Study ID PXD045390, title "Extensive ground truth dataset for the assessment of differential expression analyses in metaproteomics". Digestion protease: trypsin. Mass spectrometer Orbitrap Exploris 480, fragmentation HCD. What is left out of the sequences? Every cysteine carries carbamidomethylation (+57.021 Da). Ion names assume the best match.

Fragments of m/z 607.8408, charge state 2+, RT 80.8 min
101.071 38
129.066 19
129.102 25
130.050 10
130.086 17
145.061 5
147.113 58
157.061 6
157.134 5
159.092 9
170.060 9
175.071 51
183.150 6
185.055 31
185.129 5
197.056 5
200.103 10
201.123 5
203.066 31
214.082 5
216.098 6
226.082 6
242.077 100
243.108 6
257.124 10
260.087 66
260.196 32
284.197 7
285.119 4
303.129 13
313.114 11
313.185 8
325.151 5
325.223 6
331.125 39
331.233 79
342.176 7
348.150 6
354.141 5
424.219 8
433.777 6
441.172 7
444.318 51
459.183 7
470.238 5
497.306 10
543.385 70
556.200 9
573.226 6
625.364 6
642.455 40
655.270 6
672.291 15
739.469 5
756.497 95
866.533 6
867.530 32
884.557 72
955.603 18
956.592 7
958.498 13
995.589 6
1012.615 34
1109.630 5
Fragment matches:
* 101.071 = immonium Q
* 129.066 = internal GA
* 129.102 = y1-H2O
* 130.086 = y1-NH3
* 145.061 = internal SG
* 147.113 = y1
* 157.134 = internal IA-CO
* 175.071 = a2
* 185.055 = b2-H2O
* 185.129 = internal IA
* 200.103 = internal AQ
* 203.066 = b2
* 216.098 = internal SGA
* 242.077 = b3-H2O
* 243.108 = internal QN
* 257.124 = internal GAQ
* 260.087 = b3
* 260.196 = y2
* 284.197 = internal VIA
* 303.129 = a4
* 313.114 = b4-H2O
* 313.185 = internal NVV
* 331.125 = b4
* 331.233 = y3
* 342.176 = internal QNV
* 441.172 = b5-H2O
* 444.318 = y4
* 459.183 = b5
* 543.385 = y5
* 556.200 = b6-NH3
* 573.226 = b6
* 642.455 = y6
* 655.270 = b7-NH3
* 672.291 = b7
* 739.469 = y7-NH3
* 756.497 = y7
* 867.530 = y8-NH3
* 884.557 = y8
* 995.589 = y10-NH3
* 1012.615 = y10
Rank 1: DSGAQNVVIALK
Estimated confidence: almost certain, 99%
Modifications: none; Formula: C52H91N15O18; Monoisotopic mass: 1213.6667 Da; Share of listed intensity explained: 87%; Bond coverage: 10 of 11; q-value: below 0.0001; Order not fixed by the main ion series: D1-S2